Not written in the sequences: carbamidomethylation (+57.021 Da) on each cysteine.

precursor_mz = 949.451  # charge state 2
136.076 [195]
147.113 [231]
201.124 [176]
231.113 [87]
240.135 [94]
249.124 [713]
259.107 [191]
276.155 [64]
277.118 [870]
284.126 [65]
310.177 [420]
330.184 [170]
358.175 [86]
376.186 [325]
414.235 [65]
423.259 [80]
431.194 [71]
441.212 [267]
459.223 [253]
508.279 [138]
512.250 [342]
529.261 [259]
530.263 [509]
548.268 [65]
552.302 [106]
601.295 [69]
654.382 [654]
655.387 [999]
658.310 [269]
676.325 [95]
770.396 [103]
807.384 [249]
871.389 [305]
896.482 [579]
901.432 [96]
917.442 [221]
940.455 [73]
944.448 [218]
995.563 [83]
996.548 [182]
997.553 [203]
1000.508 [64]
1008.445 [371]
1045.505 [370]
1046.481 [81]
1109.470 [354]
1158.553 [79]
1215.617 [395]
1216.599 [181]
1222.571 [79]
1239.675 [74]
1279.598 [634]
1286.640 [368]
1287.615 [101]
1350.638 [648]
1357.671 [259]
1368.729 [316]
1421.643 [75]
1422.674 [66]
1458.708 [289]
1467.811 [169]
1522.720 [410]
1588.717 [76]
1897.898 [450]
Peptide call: EFVTAAGITHGM[+15.9949]DELYK (99%)
PTMs: oxidation on M12; Monoisotopic mass: 1896.8928 Da; Matched intensity: 54%; Backbone bonds with an ion: 11 of 16; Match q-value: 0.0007; Source protein: Green fluorescent protein (GFP, P42212); Location: 222-238; Taxon: Aequorea victoria; Termini: one end was not made by the enzyme
Matched peaks:
Y immonium: 136.076
y1: 147.113
int. VT: 201.124
a2: 249.124
b2-H2O: 259.107
b2: 277.118
y2: 310.177
b3-H2O: 358.175
b3: 376.186
y3: 423.259
b4-H2O: 459.223
b5-H2O: 530.263
b5: 548.268
y4: 552.302
b6-H2O: 601.295
b7-H2O: 658.310
b7: 676.325
y7-CH4SO: 807.384
y7: 871.389
precursor-H2O^2: 940.455
y8-CH4SO: 944.448
y8: 1008.445
y10: 1222.571
y11: 1279.598
y12-CH4SO: 1286.640
y12: 1350.638
y13-CH4SO: 1357.671
y14: 1522.720
b15: 1588.717
precursor: 1897.898

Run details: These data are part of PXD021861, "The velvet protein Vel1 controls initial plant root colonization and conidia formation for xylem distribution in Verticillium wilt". Material from Verticillium dahliae JR2 was analysed. Proteolysis was carried out with trypsin. Which instrument? Q Exactive HF. Fragment m/z values are singly charged equivalents where a charge could be assigned, and as recorded otherwise.